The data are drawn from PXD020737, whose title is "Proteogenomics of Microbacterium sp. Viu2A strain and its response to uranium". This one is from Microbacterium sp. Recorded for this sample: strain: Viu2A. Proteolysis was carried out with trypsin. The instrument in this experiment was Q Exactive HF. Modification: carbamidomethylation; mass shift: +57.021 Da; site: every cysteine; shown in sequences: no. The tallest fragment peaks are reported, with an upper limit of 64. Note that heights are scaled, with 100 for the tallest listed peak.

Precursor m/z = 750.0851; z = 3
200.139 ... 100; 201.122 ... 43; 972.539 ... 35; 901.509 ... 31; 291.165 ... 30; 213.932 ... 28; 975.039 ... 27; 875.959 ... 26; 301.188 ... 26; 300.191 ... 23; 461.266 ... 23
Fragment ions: y3 291.17; y5 461.27; y10 901.51; y11 972.54; b2 200.14; b3 301.19; int TV 201.12; int TVV 300.19
Best hit: AKTVVIGGGVAGEHAAANALGLGSK
Match confidence: 90%
Lower-ranked matches: -
Modified residues: none
Theoretical neutral mass: 2247.2335 Da
Intensity explained: 79%
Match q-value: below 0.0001
Neutral mass: 2247.233 Da